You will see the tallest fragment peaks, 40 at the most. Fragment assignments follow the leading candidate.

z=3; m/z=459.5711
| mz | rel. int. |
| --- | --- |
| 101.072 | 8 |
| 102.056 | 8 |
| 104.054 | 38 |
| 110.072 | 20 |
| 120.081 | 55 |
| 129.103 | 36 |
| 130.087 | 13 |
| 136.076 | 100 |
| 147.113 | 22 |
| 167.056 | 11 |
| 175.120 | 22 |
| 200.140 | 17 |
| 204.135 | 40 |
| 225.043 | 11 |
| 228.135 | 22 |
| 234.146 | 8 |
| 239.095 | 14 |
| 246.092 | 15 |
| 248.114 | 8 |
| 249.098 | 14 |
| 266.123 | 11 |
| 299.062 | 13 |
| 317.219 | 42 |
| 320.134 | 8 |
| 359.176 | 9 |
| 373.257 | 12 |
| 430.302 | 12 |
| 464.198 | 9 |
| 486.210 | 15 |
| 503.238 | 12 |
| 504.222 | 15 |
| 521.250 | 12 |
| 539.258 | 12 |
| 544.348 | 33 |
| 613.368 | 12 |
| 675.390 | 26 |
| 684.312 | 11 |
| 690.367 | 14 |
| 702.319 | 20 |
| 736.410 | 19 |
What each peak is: 147.113 (y1), 204.135 (y2), 317.219 (y3), 430.302 (y4), 544.348 (y5), 675.390 (y6), 266.123 (b2), 539.258 (b5), 702.319 (b6), 129.103 (y1-H2O), 130.087 (y1-NH3), 248.114 (b2-H2O), 249.098 (b2-NH3), 320.134 (b3-NH3), 521.250 (b5-H2O), 684.312 (b6-H2O), 101.072 (a1), 200.140 (internal NI-CO), 228.135 (internal NI), 246.092 (internal MN), 359.176 (internal MNI), 104.054 (M immonium), 110.072 (H immonium), 136.076 (Y immonium)
Top hit: QHATTYMNILGK, firm, 99%
Elemental formula: C60H97N17O18S
Explained intensity: 69%
Cleavages seen: 8 of 11
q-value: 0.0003
Precursor neutral mass: 1375.691 Da
Residues the ladder does not order: Q1-H2, A3-T5

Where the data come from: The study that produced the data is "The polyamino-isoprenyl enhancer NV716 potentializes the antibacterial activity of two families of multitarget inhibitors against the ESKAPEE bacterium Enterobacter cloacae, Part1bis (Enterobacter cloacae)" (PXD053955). Source species: Enterobacter cloacae. enzyme=trypsin. The data come from Q Exactive Plus. The peak lists were processed by MaxQuant, which moves fragments of known charge to their 1+ m/z.